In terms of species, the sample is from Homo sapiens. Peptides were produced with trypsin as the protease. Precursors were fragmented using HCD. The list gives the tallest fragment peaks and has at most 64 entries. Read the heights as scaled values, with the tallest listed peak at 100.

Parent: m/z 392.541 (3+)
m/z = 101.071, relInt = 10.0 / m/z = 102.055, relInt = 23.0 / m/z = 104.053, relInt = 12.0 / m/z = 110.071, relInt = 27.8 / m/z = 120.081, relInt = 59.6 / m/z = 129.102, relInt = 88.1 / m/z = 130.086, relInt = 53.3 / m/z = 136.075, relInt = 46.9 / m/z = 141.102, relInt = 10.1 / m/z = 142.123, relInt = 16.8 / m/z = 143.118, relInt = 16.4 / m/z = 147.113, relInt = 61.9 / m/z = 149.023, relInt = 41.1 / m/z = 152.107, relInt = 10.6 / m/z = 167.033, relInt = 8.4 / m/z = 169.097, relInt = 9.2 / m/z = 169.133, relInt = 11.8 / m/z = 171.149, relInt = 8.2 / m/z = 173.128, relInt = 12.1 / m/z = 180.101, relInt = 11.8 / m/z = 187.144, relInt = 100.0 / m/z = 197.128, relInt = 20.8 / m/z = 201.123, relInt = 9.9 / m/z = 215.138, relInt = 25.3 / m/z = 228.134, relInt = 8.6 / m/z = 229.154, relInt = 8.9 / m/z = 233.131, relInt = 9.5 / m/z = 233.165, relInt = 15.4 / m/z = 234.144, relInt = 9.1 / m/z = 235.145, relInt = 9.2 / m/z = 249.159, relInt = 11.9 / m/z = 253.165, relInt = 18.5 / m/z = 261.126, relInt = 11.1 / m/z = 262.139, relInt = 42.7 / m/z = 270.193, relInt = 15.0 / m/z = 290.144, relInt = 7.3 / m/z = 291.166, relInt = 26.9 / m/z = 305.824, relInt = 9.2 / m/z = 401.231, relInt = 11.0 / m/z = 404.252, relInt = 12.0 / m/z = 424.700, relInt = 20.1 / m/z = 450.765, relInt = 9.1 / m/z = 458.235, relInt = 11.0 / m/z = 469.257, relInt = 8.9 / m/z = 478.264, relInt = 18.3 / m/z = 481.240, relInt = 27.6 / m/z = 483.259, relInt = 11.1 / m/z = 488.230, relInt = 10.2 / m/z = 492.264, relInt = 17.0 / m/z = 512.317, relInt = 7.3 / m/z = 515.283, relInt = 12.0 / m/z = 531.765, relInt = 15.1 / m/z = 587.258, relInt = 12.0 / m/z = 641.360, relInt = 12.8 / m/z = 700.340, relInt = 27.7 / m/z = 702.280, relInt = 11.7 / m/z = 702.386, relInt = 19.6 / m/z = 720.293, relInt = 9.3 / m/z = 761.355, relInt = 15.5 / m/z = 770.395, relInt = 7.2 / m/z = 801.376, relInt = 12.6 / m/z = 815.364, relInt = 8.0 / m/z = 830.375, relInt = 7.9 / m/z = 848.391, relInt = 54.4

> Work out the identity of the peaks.
147.113: y(1); 262.139: y(2); 761.355: y(6); 848.391: y(7); 424.700: y(7)++; 481.240: y(8)++; 531.765: y(9)++; 215.138: b(2); 129.102: y(1)-H2O; 130.086: y(1)-NH3; 830.375: y(7)-H2O; 197.128: b(2)-H2O; 187.144: a(2); 104.053: imm. M

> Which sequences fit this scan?
LTLSMRPDDK
Probability: 99%